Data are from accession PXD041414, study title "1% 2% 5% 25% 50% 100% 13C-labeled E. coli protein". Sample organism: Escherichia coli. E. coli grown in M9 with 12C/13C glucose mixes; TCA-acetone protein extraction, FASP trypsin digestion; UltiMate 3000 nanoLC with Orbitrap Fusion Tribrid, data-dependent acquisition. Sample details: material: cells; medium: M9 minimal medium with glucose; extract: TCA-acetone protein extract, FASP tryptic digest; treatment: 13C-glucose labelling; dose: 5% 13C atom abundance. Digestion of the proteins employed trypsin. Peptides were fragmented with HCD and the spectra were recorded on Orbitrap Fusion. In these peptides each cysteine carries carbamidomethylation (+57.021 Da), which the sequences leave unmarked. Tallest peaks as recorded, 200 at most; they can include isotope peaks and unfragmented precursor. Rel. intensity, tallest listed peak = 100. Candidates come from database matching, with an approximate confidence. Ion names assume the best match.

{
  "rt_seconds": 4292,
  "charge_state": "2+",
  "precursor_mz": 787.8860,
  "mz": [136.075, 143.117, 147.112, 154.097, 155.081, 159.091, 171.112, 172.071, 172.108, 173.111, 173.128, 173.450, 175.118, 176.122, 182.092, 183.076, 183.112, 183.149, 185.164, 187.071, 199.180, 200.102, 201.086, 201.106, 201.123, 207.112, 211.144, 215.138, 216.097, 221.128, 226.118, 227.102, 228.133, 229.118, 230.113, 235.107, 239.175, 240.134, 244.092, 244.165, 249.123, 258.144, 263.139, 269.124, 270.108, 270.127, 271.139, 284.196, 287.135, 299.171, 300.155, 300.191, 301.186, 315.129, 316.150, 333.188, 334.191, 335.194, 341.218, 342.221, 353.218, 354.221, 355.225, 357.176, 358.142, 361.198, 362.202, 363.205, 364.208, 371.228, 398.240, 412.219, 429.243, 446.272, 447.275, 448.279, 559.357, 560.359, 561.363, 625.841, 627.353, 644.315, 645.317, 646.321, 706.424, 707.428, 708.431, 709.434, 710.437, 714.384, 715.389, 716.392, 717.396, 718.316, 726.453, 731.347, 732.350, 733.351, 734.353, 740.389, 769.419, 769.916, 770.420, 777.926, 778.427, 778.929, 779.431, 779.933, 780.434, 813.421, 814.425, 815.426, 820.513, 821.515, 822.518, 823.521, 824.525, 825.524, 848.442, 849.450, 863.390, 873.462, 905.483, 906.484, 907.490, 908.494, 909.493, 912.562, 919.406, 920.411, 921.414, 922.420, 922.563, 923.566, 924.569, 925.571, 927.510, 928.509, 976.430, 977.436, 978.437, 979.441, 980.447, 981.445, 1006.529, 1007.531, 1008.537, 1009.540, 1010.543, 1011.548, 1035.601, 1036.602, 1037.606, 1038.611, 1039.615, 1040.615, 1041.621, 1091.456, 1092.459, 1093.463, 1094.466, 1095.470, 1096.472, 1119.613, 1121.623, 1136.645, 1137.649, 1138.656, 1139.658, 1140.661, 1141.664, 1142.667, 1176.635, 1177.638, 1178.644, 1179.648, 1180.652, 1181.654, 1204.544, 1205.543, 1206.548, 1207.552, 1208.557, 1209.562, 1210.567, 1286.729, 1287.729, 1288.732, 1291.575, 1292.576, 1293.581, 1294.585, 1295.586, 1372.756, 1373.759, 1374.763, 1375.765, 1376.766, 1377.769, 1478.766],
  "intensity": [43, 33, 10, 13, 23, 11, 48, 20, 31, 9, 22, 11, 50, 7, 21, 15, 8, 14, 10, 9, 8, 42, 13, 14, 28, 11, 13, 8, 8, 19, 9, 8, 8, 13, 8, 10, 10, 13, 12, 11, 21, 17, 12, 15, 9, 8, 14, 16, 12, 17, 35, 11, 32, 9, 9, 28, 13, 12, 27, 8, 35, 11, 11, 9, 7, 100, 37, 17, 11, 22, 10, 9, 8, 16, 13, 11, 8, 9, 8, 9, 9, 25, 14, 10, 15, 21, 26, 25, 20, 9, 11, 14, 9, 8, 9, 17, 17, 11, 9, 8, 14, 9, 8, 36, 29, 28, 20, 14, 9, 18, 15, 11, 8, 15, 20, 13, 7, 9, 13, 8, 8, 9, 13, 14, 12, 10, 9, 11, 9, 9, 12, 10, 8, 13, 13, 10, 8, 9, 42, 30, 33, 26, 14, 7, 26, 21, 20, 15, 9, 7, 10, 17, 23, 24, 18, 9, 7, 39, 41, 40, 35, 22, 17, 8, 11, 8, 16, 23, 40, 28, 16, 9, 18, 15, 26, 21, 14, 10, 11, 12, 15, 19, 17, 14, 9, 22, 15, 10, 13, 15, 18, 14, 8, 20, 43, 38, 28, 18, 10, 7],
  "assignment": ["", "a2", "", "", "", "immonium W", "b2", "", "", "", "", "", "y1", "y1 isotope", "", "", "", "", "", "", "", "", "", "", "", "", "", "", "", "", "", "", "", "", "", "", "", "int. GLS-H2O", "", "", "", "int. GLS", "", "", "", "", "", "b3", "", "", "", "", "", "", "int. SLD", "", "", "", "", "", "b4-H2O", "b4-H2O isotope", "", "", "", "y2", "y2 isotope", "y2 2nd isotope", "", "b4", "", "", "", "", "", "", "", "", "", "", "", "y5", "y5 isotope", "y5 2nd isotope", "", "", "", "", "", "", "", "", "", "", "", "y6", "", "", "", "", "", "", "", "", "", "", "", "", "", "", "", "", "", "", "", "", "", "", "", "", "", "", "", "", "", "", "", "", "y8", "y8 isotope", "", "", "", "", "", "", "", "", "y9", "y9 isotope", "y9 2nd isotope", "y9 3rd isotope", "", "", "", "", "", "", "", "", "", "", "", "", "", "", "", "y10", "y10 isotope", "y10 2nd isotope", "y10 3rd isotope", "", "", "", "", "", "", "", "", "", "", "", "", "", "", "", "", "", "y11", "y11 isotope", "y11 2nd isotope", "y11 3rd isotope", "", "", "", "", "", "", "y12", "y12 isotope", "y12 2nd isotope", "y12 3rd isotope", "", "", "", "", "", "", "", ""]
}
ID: IGLSLDGGMSPADWR - very strong
Modifications: none; Chemical formula: C68H107N19O22S; Monoisotopic mass: 1573.7559 Da; Explained intensity: 28%; Bonds covered: 10 of 14; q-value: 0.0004